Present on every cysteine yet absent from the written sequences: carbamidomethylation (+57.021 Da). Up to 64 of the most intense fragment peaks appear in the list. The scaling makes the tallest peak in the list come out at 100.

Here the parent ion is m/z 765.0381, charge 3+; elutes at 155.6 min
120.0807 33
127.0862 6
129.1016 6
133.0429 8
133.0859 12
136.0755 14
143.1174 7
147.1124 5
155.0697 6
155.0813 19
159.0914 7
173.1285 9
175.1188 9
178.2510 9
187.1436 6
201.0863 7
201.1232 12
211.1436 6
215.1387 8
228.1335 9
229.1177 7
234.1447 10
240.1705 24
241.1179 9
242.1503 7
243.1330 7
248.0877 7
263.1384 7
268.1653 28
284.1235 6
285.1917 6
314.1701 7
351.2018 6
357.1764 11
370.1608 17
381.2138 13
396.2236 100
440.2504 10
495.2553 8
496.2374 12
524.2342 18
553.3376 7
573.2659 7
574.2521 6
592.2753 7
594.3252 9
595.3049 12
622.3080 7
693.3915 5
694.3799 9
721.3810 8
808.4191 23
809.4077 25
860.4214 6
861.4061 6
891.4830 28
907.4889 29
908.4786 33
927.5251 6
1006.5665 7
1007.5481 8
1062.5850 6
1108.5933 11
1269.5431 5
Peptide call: INEFSISSFCTVVDVVN[+0.9840]FSK (prob. 55%)
Ions assigned: 908.4786 y8; 120.0807 imm(F); 809.4077 y7; 381.2138 y3; 496.2374 y4; 595.3049 y5; 1108.5933 y10; 357.1764 b3; 234.1447 y2; 228.1335 b2; 694.3799 y6; 1007.5481 y9; 133.0429 imm(C(cam)); 573.2659 b5-H2O; 314.1701 int(VVD); 861.4061 b8-NH3; 129.1016 y1-H2O; 574.2521 b5-NH3; 860.4214 b8-H2O; 147.1124 y1; 1269.5431 b11-NH3

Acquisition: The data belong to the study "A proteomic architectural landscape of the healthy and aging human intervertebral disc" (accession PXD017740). This one is from Homo sapiens. Spatial proteomics of human lumbar intervertebral discs from a young and an aged cadaver, sampling 11 locations (outer and inner annulus fibrosus, nucleus pulposus and transition zone) across three disc levels to build a reference proteome and describe age-related changes. Conditions of this sample: material: intervertebral disc; extract: 4M guanidine hydrochloride extract, tryptic peptides; fraction: high pH reversed-phase fraction 2. Proteins were digested with trypsin. MS2 spectra: HCD, acquired on Orbitrap Fusion Lumos.